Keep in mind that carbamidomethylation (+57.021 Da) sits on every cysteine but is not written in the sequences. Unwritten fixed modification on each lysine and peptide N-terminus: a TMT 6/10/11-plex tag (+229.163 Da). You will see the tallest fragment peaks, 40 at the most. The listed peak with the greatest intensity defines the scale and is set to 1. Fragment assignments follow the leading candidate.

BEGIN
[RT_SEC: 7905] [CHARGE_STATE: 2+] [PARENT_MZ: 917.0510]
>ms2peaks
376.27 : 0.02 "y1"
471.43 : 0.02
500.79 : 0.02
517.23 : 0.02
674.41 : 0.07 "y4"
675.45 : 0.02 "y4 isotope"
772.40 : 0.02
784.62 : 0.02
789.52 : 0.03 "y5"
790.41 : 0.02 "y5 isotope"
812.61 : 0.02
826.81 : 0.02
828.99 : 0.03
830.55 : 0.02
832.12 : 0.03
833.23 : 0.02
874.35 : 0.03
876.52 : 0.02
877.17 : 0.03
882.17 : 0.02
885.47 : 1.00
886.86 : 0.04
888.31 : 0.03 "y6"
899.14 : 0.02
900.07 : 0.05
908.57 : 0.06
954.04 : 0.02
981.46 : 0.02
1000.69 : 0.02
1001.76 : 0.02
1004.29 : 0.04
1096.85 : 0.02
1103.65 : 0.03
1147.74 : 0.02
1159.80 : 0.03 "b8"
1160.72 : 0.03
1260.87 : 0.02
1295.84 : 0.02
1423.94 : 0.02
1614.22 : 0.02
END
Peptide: LQM[Oxidation]LTLVDLANK (prob. 90%)
Modifications: oxidation on M3
Molecular formula: C76[13C]8H147N17[15N]2O23S
Precursor mass error: +1.5 ppm
Explained intensity: 11%
Bond coverage: 4 of 11
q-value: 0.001
Stretches of unproven order: L1-L6, L9-N11

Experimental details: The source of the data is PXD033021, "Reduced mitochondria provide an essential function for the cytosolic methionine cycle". Origin (species): Paratrimastix pyriformis. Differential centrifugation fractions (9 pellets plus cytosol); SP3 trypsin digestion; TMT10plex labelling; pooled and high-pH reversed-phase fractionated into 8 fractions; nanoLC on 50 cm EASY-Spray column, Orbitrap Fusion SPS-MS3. Experimental condition: material: cells; tmt channels: differential centrifugation subcellular fractions (LOPIT). Digestion: trypsin. Acquired on Orbitrap Fusion with CID. Expect fragment mass errors of up to 0.5 m/z.